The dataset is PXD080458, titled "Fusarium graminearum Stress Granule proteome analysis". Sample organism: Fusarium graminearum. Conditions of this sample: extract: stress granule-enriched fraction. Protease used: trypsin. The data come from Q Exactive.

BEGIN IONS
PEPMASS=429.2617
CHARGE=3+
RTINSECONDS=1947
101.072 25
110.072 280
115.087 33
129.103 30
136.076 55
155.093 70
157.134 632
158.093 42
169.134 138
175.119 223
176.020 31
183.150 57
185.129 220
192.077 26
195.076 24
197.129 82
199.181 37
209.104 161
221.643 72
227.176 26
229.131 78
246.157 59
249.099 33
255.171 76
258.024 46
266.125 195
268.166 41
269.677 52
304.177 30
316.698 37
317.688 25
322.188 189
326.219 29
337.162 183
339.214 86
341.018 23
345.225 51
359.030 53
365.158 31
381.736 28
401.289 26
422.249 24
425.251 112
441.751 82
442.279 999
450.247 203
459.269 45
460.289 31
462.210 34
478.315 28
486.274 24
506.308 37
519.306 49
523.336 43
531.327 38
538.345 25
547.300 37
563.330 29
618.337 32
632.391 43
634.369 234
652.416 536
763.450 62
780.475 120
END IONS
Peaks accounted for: y1 +R (175.119), y2 +A (246.157), y3 +V (345.225), y4 +P (442.279), y4++ (221.643), y6 +PI (652.416), y7 +Q (780.475), y8++ +H (459.269), b2 +AL (185.129), b5 +IAH (506.308), b6 +Q (634.369), b6++ (317.688), y1-NH3 (158.093), y2-NH3 (229.131), y4-NH3 (425.251), y7-NH3 (763.450), y9-NH3++ (486.274), a2 (157.134), a5 (478.315), internal PV-CO (169.134), internal PV (197.129), internal LI-CO (199.181), internal AH (209.104), internal LI (227.176), internal HQ (266.125), internal PVA (268.166), internal IAH (322.188), internal AHQ (337.162), internal IAHQ (450.247), imm(Q) (101.072), imm(H) (110.072)
Leading candidate: ALIAHQPIPVAR
Reliability: 99%
Modified residues: none; Molecular formula: C59H100N18O14; Theoretical neutral mass: 1284.7666 Da; Precursor mass error: -2.6 ppm; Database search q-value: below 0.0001; Measured neutral mass: 1284.763 Da